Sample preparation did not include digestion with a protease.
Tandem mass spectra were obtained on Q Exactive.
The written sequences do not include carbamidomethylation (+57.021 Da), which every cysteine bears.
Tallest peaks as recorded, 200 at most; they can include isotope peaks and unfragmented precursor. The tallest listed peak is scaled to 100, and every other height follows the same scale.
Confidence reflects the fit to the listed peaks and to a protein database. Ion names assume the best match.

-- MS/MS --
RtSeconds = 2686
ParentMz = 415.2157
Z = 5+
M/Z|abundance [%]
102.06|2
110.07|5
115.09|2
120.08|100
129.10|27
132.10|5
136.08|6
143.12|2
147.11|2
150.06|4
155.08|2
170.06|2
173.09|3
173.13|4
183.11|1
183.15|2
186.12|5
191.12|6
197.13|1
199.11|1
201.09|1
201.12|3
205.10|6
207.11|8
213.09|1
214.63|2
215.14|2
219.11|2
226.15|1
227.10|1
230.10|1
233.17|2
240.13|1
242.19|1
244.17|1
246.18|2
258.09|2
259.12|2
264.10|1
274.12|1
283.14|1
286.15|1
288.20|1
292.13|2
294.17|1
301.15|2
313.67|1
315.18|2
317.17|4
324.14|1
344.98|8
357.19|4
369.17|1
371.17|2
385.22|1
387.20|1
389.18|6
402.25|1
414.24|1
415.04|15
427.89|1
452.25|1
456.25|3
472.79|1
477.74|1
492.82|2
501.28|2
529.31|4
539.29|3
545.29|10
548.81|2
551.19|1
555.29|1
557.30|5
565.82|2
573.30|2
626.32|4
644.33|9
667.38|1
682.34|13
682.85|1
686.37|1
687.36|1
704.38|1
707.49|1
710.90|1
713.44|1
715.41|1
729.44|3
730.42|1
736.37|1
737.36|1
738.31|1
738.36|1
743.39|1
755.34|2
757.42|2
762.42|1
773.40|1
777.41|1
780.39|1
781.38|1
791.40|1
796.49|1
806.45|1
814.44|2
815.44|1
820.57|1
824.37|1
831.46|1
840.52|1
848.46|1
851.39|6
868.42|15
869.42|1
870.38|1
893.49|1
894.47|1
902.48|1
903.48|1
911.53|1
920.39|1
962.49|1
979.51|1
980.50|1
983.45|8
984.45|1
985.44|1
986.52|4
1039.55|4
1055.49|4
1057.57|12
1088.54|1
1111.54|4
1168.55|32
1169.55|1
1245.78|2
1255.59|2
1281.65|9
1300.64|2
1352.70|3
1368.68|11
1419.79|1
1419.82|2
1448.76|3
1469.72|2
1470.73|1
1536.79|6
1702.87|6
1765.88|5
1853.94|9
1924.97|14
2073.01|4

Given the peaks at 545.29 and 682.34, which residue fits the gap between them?
The step is 137.05; histidine (H) has residue mass 137.06 and matches it.

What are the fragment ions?
102.06 immonium E, 110.07 immonium H, 120.08 immonium F, 132.10 y1, 173.09 int. AE-CO, 173.13 int. VT-CO, 183.11 int. VT-H2O, 186.12 int. GK, 191.12 a2, 201.09 int. AE, 201.12 int. VT, 219.11 b2, 230.10 int. PC-CO, 258.09 int. PC, 274.12 y2-H2O, 286.15 int. ER, 292.13 y2, 294.17 int. HR, 301.15 int. GKD, 324.14 int. WH, 357.19 int. AER, 385.22 int. ERV, 387.20 b7-H2O++, 389.18 y3, 414.24 int. LGKD, 427.89 y10+++, 456.25 int. AERV, 545.29 y4, 682.34 y5, 686.37 b6-H2O, 704.38 b6, 773.40 b7-H2O, 791.40 b7, 851.39 y6-NH3, 868.42 y6, 869.42 y6 isotope, 983.45 y7, 984.45 y7 isotope, 1111.54 y8, 1281.65 y10, 1368.68 y11, 1469.72 y12, 1470.73 y12 isotope, 1853.94 y15, 1924.97 y16

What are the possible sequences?
- FAERVTSLGKDWHRPCL: 99%

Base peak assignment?
That's immonium F at m/z 120.08, in other words the immonium ion of phenylalanine.

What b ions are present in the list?
b2, b6 and b7.